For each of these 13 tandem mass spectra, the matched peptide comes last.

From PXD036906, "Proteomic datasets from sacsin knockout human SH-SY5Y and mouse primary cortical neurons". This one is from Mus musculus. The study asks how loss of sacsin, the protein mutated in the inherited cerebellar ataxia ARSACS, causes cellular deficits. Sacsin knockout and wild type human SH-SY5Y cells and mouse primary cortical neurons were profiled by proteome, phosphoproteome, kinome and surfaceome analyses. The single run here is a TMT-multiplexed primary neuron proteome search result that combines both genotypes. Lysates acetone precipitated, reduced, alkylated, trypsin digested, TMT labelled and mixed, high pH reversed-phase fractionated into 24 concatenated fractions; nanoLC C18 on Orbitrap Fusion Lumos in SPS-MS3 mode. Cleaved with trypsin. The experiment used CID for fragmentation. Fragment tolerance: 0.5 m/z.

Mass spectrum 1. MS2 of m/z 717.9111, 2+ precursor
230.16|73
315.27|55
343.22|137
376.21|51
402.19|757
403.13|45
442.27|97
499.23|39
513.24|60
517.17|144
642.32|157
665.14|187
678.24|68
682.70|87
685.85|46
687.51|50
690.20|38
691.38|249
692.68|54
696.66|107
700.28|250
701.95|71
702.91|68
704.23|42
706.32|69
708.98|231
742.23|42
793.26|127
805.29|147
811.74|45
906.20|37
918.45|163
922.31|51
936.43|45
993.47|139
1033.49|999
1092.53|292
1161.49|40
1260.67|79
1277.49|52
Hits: {"(tmt)-IVAEYLN(deam)GAVR": 0.99}
Modified residues: a TMT 6/10/11-plex tag on the N-terminus and deamidation on N7
Matched intensity: 68%
Organism: Mus musculus
Labelled peaks: 1033.49: b7, 402.19: y4, 1092.53: y10, 708.98: precursor-H2O++, 918.45: b6, 642.32: b4, 805.29: b5, 517.17: y5, 993.47: y9, 343.22: b1, 793.26: y7, 442.27: b2, 1260.67: b10, 513.24: b3, 315.27: a1, 922.31: y8, 403.13: y4 13C, 1161.49: b9, 499.23: y5-H2O

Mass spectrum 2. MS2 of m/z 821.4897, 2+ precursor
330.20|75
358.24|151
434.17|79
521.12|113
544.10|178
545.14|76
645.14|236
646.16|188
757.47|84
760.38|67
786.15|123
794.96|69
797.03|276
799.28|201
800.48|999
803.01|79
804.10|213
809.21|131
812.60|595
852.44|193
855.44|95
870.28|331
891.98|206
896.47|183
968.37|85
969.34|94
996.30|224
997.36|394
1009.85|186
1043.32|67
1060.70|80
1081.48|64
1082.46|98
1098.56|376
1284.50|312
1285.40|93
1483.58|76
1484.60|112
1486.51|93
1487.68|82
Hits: {"(tmt)-QWTPLIILANSR picked at isotope +1": 0.99}
Modified residues: a TMT 6/10/11-plex tag on the N-terminus
Matched intensity: 18%
Labelled peaks: 645.14: b3, 996.30: y9, 544.10: b2, 358.24: b1, 786.15: y7, 855.44: b5, 968.37: b6, 545.14: b2 13C, 330.20: a1, 1081.48: b7

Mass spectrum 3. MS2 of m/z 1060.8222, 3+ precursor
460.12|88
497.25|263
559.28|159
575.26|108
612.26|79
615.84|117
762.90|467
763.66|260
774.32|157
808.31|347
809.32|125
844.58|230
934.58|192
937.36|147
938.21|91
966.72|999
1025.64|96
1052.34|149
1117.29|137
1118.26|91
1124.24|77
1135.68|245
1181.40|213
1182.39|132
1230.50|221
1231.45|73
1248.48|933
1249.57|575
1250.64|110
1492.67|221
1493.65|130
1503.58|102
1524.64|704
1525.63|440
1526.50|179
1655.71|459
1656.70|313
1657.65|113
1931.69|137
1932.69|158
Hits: {"(tmt)-TEDQAC(cam)GGSLPFYPFVEDEPVDQGHR picked at isotope +1": 0.99}
Modified residues: a TMT 6/10/11-plex tag on the N-terminus and carbamidomethylation on C6
Matched intensity: 79%
Organism: Mus musculus
Labelled peaks: 966.72: y16++, 1248.48: b10, 1524.64: y13, 1249.57: b10 13C, 762.90: y13++, 1655.71: b13, 1525.63: y13 13C, 808.31: y7, 1656.70: b13 13C, 497.25: y4, 844.58: y14++, 1492.67: b12, 1181.40: y10, 1932.69: y16 13C, 774.32: b5, 1052.34: y9, 937.36: y8, 1931.69: y16, 1182.39: y10 13C, 1493.65: b12 13C, 809.32: y7 13C, 575.26: b3, 1503.58: b25++, 938.21: y8 13C, 460.12: b2, 612.26: y5

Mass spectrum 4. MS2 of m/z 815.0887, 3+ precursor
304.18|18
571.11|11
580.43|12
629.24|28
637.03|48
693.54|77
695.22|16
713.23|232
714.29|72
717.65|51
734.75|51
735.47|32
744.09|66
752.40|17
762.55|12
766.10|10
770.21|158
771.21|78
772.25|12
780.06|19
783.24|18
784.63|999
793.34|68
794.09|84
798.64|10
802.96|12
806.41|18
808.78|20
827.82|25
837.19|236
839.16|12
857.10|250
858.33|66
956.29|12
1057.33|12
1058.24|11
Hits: {"(tmt)-C(cam)SNPQITEILTVSGPPEGGTR picked at isotope +1": 0.90}
Modified residues: a TMT 6/10/11-plex tag on the N-terminus and carbamidomethylation on C1
Matched intensity: 81%
Organism: Mus musculus
Labelled peaks: 784.63: b12-H2O++, 857.10: y9, 837.19: b13++, 713.23: y7, 770.21: y8, 771.21: y8 13C, 693.54: b10++, 714.29: y7 13C, 793.34: b12++, 744.09: b11++, 734.75: b11-H2O++, 827.82: b13-H2O++

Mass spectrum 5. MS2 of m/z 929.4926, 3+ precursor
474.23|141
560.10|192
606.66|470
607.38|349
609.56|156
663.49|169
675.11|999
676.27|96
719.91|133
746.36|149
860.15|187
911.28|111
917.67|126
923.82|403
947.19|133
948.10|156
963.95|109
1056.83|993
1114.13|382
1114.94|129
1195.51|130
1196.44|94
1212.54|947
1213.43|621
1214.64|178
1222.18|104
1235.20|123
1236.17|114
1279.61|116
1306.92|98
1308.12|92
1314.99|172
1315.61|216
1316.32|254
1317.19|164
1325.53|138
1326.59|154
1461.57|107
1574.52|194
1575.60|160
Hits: {"(tmt)-NTN(deam)DANSC(cam)QIIIPQNQVNRK(tmt)": 0.90, "(tmt)-N(deam)TNDANSC(cam)QIIIPQNQVNRK(tmt)": 0.10}
The peaks do not settle the modification site.
Modified residues: a TMT 6/10/11-plex tag on the N-terminus, deamidation on N3, carbamidomethylation on C8 and a TMT 6/10/11-plex tag on K20
Matched intensity: 68%
Labelled peaks, taking the likeliest candidate: 675.11: b4, 1056.83: y16++, 1212.54: y8, 1213.43: y8 13C, 606.66: y8++, 1114.13: y17++, 1574.52: b12, 560.10: b3, 860.15: b6, 663.49: y9++, 1575.60: b12 13C, 1325.53: y9, 947.19: b7, 719.91: y10++, 1195.51: y8-NH3, 1235.20: b9, 1236.17: b9 13C, 963.95: y14++, 1461.57: b11, 1222.18: y19++, 676.27: b4 13C, 1196.44: y8-NH3 13C

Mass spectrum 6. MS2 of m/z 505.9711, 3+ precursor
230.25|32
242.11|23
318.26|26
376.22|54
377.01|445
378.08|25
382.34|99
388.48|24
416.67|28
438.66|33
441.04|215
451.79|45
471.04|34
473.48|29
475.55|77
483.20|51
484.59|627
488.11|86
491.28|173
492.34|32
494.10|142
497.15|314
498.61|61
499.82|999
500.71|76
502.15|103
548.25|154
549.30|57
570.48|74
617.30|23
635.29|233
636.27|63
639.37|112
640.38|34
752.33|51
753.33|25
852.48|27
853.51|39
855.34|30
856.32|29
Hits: {"(tmt)-GPALAIQSGDK(tmt) picked at isotope +1": 0.99}
Modified residues: a TMT 6/10/11-plex tag on the N-terminus and a TMT 6/10/11-plex tag on K11
Matched intensity: 70%
Labelled peaks: 499.82: precursor-H2O+++, 484.59: b8++, 377.01: b6++, 635.29: y4, 441.04: b7++, 491.28: y2, 548.25: y3, 639.37: b5, 382.34: y5++, 636.27: y4 13C, 549.30: y3 13C, 376.22: y1, 640.38: b5 13C, 438.66: y6++, 492.34: y2 13C, 318.26: y4++, 617.30: y4-H2O

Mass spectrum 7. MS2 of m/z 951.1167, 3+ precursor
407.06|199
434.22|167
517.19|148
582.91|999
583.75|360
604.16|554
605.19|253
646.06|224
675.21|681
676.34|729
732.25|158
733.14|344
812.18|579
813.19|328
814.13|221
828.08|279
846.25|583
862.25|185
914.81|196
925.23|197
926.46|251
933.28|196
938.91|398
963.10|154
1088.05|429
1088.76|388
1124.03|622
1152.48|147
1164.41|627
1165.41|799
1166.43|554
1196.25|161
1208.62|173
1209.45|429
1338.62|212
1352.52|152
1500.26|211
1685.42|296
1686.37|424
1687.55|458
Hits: {"(tmt)-LSSSGSNC(cam)SSSSEGEPAALHAGIC(cam)VR picked at isotope +2": 0.90}
Modified residues: a TMT 6/10/11-plex tag on the N-terminus, carbamidomethylation on C8 and carbamidomethylation on C24
Matched intensity: 49%
Organism: Mus musculus
Labelled peaks: 582.91: y11++, 676.34: y13++, 675.21: y6, 1164.41: y11, 812.18: y7, 604.16: y5 or b4, 1088.05: b20++, 813.19: y7 13C, 1685.42: b15, 407.06: y7++, 925.23: y8, 914.81: y18++, 862.25: b7, 1208.62: b23++, 434.22: y3, 1196.25: b10, 963.10: b18++, 1352.52: b12-H2O, 517.19: b3, 1152.48: b22++

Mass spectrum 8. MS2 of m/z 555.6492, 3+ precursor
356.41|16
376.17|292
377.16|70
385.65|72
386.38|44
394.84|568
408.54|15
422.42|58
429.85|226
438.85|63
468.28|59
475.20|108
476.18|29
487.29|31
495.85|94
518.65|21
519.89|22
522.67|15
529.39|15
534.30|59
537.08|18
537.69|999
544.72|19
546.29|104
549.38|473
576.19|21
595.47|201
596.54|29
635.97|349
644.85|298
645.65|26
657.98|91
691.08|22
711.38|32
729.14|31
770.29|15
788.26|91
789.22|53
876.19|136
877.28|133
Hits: {"(tmt)-ETPATFPDTVK(tmt) picked at isotope +1": 0.99}
Modified residues: a TMT 6/10/11-plex tag on the N-terminus and a TMT 6/10/11-plex tag on K11
Matched intensity: 63%
Organism: Mus musculus
Labelled peaks: 394.84: y5++, 549.38: precursor-H2O+++, 635.97: b10-H2O++, 644.85: b10++, 376.17: y1, 429.85: b6-H2O++, 595.47: b9++, 876.19: b6, 475.20: y2, 788.26: y5, 377.16: y1 13C, 438.85: b6++, 468.28: y6++, 789.22: y5 13C, 729.14: b5, 487.29: b7++, 476.18: y2 13C, 691.08: y4, 576.19: y3, 518.65: y7++

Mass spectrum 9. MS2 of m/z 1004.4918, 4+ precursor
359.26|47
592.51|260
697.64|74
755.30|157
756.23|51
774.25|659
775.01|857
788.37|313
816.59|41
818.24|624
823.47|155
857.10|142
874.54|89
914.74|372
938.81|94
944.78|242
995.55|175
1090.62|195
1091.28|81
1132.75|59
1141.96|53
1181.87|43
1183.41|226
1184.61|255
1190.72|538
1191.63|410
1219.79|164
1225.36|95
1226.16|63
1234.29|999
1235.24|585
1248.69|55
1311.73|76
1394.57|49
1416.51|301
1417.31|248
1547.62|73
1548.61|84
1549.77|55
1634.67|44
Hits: {"(tmt)-QAIPESEAEDQERDPPSATVSPGPIPESDPADLSPR picked at isotope +1": 0.90}
Modified residues: a TMT 6/10/11-plex tag on the N-terminus
Matched intensity: 59%
Organism: Mus musculus
Labelled peaks: 1234.29: b21++, 774.25: y15++, 818.24: y16++, 1190.72: b20++, 914.74: b14++, 1416.51: b25++, 592.51: y11++, 1184.61: b9, 1183.41: y11, 1090.62: b18++, 1219.79: y35+++, 755.30: y7, 857.10: b13++, 1225.36: b21-H2O++ or b21-NH3++, 1548.61: y15 13C, 697.64: y13++, 1547.62: y15, 756.23: y7 13C, 359.26: y3, 1634.67: y16

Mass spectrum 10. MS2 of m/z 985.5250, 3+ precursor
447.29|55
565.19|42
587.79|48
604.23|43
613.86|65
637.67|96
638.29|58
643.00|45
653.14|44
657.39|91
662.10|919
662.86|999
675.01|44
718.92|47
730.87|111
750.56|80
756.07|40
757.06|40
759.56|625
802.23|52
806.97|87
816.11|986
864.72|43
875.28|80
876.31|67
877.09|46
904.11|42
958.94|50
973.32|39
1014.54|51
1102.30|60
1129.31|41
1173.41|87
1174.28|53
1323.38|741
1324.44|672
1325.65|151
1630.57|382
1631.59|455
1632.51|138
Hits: {"(tmt)-FGAVATVNLATGEGLPPPGASEGALGAGSR picked at isotope +1": 0.90}
Modified residues: a TMT 6/10/11-plex tag on the N-terminus
Matched intensity: 65%
Organism: Mus musculus
Labelled peaks: 816.11: b15++, 662.10: y15++, 1323.38: y15, 1324.44: y15 13C, 1631.59: b15 13C, 1630.57: b15, 730.87: b13++, 637.67: b11++, 657.39: b5-H2O or b12-H2O++, 1173.41: b10, 806.97: b15-H2O++, 875.28: b7, 1102.30: b9, 1174.28: b10 13C, 718.92: y16++, 653.14: y15-H2O++, 675.01: b5, 604.23: b4, 565.19: y13++, 1129.31: y13

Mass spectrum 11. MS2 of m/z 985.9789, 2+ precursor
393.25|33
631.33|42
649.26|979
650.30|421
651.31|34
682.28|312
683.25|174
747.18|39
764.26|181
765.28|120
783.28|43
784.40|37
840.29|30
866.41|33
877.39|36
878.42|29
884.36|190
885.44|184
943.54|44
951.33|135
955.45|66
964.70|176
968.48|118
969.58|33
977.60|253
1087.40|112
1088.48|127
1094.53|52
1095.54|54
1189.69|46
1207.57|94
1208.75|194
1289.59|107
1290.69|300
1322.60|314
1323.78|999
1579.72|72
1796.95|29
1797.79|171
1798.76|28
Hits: {"(tmt)-YSSDTTPLLN(deam)GSSQDR": 0.99}
Modified residues: a TMT 6/10/11-plex tag on the N-terminus and deamidation on N10
Matched intensity: 50%
Organism: Mus musculus
Labelled peaks: 649.26: y6, 650.30: y6 13C, 1322.60: b10, 682.28: b4, 884.36: b6, 764.26: y7, 683.25: b4 13C, 1087.40: y10, 1289.59: y12, 1207.57: b9, 1094.53: b8, 1189.69: b9-H2O, 783.28: b5, 631.33: y6-H2O, 747.18: y7-NH3, 877.39: y8, 393.25: b1, 866.41: b6-H2O, 1796.95: b15

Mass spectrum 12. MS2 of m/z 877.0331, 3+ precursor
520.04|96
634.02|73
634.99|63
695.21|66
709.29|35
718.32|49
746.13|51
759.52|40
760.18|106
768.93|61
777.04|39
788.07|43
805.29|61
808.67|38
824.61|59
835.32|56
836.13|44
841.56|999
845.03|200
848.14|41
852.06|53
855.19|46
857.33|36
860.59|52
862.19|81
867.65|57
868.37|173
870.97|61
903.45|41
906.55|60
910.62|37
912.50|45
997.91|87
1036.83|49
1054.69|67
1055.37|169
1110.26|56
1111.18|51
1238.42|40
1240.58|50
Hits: {"(tmt)-C(cam)EDGQC(cam)IC(cam)HEGFTGLDC(cam)GQR picked at isotope +1": 0.98}
Modified residues: a TMT 6/10/11-plex tag on the N-terminus, carbamidomethylation on C1, carbamidomethylation on C6, carbamidomethylation on C8 and carbamidomethylation on C17
Matched intensity: 21%
Organism: Mus musculus
Labelled peaks: 1055.37: y18++, 520.04: y4, 997.91: y17++, 862.19: b12++, 634.02: b3, 695.21: b9++, 768.93: y13++, 805.29: y7, 1110.26: y10

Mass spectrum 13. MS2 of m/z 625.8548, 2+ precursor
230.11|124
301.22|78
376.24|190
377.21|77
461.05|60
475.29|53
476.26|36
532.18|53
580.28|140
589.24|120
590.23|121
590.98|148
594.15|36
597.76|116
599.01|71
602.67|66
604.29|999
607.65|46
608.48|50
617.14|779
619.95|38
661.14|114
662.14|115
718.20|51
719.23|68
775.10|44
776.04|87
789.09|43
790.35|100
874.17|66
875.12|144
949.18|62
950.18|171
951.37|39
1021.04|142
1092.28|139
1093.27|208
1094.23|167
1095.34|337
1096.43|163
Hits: {"(tmt)-AC(cam)AENVK(tmt) picked at isotope +1": 0.99}
Modified residues: a TMT 6/10/11-plex tag on the N-terminus, carbamidomethylation on C2 and a TMT 6/10/11-plex tag on K7
Matched intensity: 28%
Organism: Mus musculus
Labelled peaks: 617.14: precursor-NH3++, 376.24: y1, 589.24: y3, 661.14: b4, 301.22: b1, 874.17: b6, 461.05: b2, 475.29: y2, 532.18: b3, 718.20: y4, 775.10: b5